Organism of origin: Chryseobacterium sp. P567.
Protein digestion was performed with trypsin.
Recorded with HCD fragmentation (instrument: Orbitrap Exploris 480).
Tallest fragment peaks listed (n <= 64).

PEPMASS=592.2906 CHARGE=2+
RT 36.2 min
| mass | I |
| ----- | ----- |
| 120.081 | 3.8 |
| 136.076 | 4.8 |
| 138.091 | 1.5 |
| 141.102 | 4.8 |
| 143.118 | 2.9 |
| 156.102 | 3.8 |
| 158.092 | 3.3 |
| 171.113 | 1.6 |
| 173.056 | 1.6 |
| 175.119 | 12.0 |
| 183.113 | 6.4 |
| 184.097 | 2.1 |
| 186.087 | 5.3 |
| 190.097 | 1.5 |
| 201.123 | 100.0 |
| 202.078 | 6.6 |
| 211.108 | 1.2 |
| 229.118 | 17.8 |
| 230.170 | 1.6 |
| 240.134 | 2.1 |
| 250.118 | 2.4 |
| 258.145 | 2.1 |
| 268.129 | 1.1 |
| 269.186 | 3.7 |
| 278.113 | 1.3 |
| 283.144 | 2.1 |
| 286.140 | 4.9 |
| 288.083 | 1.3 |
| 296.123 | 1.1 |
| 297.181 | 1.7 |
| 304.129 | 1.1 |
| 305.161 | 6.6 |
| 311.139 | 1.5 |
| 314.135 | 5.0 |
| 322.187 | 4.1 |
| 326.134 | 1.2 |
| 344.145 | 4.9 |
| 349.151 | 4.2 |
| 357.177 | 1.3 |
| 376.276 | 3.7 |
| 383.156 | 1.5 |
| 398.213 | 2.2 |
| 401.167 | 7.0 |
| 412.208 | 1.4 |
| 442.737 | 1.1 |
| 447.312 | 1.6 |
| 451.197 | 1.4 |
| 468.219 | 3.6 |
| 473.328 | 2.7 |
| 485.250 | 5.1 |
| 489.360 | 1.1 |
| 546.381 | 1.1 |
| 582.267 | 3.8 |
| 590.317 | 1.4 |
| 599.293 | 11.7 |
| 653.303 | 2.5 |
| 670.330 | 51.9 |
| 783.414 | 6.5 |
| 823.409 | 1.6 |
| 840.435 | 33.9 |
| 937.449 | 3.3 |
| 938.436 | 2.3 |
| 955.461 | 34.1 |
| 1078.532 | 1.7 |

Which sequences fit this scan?
DLDGIANYFR [0.99]

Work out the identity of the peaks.
120.08 imm. F, 136.08 imm. Y, 143.12 internal GI-CO, 158.09 y1-NH3+, 171.11 internal GI, 173.06 internal DG, 175.12 y1+, 186.09 internal AN, 201.12 a2+, 211.11 b2-H2O+, 229.12 b2+, 250.12 internal NY-CO, 278.11 internal NY, 283.14 internal YF-CO, 286.14 internal LDG, 305.16 y2-NH3+, 311.14 internal YF, 322.19 y2+, 326.13 b3-H2O+, 344.15 b3+, 349.15 internal ANY, 357.18 internal DGIA, 383.16 b4-H2O+, 401.17 b4+, 412.21 y7-NH3++, 468.22 y3-NH3+, 485.25 y3+, 582.27 y4-NH3+, 599.29 y4+, 653.30 y5-NH3+, 670.33 y5+, 783.41 y6+, 823.41 y7-NH3+, 840.44 y7+, 937.45 y8-H2O+, 938.44 y8-NH3+, 955.46 y8+

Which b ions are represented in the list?
b2, b3 and b4.

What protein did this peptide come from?
Ferritin (AOB46_17030, A0A0N0ZTX4, Chryseobacterium indologenes), residues 35 to 44 (not unique: other genes encoding it, 4).

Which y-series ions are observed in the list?
y1, y2, y3, y4, y5, y6, y7 and y8.